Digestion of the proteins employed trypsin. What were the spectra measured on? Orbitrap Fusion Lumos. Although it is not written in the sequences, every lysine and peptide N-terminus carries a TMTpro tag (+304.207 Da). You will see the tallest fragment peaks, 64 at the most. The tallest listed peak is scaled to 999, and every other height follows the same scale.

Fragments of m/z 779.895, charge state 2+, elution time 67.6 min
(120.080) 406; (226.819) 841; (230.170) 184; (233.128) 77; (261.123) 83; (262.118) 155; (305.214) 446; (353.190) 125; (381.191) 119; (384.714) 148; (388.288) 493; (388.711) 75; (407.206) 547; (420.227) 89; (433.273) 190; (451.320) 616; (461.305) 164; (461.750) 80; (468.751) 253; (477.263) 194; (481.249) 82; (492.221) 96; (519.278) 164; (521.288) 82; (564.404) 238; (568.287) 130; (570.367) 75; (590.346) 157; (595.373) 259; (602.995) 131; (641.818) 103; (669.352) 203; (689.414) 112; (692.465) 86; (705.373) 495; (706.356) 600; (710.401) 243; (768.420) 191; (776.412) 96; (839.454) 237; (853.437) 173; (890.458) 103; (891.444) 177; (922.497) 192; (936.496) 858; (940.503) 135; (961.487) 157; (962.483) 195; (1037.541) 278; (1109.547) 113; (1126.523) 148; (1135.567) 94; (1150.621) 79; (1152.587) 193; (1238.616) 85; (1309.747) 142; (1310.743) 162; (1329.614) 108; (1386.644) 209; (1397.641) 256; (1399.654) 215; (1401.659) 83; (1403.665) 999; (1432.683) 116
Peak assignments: 407.206: y3; 706.356: y6; 1126.523: y10; 433.273: b1; 853.437: b5; 1152.587: b8; 1135.567: b8-NH3; 120.080: imm. F; 305.214: intact tag
Proposed sequence: QAFSDALDMTR (90%)
Molecular formula: C60[13C]7H108N16[15N]2O22S; Theoretical neutral mass: 1557.7782 Da; Matched intensity: 20%; Cleavages seen: 3 of 10; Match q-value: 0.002